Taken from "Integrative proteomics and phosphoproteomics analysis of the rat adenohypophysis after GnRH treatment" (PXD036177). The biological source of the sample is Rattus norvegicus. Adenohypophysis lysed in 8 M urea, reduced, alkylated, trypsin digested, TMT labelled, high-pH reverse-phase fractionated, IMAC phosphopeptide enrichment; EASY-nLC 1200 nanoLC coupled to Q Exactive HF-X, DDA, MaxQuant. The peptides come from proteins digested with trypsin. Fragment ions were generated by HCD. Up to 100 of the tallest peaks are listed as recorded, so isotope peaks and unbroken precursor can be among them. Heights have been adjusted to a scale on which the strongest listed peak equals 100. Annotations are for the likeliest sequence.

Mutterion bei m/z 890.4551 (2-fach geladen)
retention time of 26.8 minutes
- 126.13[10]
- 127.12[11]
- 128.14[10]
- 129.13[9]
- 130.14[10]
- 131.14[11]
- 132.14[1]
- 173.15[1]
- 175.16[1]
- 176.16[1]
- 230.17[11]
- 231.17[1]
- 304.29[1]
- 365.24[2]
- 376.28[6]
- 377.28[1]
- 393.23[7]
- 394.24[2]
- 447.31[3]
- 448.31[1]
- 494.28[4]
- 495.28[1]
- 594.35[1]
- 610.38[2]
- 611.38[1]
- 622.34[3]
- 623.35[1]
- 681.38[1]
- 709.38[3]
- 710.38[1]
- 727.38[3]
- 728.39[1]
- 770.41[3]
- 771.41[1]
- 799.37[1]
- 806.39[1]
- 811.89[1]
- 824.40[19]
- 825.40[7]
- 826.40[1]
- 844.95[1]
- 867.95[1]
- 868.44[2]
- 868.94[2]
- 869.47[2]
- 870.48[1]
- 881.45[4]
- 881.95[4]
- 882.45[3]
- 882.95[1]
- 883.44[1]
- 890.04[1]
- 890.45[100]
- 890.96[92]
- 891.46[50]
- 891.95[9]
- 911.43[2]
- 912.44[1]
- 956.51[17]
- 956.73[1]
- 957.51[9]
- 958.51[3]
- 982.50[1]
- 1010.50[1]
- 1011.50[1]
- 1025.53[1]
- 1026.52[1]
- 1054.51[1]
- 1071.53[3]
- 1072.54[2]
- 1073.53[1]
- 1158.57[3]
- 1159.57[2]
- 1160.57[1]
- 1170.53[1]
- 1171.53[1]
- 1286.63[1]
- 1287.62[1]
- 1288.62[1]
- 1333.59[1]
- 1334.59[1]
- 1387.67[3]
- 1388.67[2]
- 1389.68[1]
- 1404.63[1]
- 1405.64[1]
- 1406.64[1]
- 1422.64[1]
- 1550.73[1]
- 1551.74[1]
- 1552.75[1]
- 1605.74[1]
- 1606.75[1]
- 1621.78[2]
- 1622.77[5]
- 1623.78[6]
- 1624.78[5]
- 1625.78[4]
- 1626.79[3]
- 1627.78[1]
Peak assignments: y1 (376.28) | y2 (447.31) | y3 (610.38) | y4 (770.41) | y5 (869.47) | y6 (956.51) | y7 (1071.53) | y8 (1158.57) | y9 (1286.63) | y10 (1387.67) | b1 (393.23) | b2 (494.28) | b3 (622.34) | b4 (709.38) | b5 (824.40) | b6 (911.43) | b7 (1010.50) | b8 (1170.53) | b9 (1333.59) | b10 (1404.63) | y7-NH3 (1054.51) | b5-H2O (806.39) | a1 (365.24) | a3 (594.35) | a4 (681.38) | prec-H2O++ (881.45) | prec++ (890.45) | whole tag (230.17) | reporter ion (126.13) | reporter ion (127.12) | reporter ion (128.14) | reporter ion (129.13) | reporter ion (130.14) | reporter ion (131.14) | reporter ion 13C (132.14) | whole tag 13C (231.17) | y1 13C (377.28) | b1 13C (394.24) | y2 13C (448.31) | b2 13C (495.28) | y3 13C (611.38) | b3 13C (623.35) | b4 13C (710.38) | y4 13C (771.41) | b5 13C (825.40) | b5 13C2 (826.40) | y5 13C (870.48) | prec-H2O++ 13C (881.95) | prec-H2O++ 13C2 (882.45) | prec-H2O++ 13C3 (882.95) | prec++ 13C (890.96) | prec++ 13C2 (891.46) | prec++ 13C3 (891.95) | b6 13C (912.44) | y6 13C (957.51) | y6 13C2 (958.51) | b7 13C (1011.50) | y7 13C (1072.54) | y7 13C2 (1073.53) | y8 13C (1159.57) | y8 13C2 (1160.57) | b8 13C (1171.53) | y9 13C (1287.62) | y9 13C2 (1288.62) | b9 13C (1334.59) | y10 13C (1388.67) | y10 13C2 (1389.68) | b10 13C (1405.64) | b10 13C2 (1406.64)
Best hit: [+229.1629]-YTQSN[+0.9840]SVC[+57.0215]YAK[+229.1629]
Confidence in the match: 99%
PTMs: a TMT 6/10/11-plex tag on the N-terminus, deamidation on N5, carbamidomethylation on C8 and a TMT 6/10/11-plex tag on K11
Chemical formula: C72[13C]8H124N16[15N]2O25S
Calculated monoisotopic mass: 1778.8915 Da
Intensity explained: 91%
Species: Rattus norvegicus
Observed mass: 1778.896 Da
Stretches of unproven order: none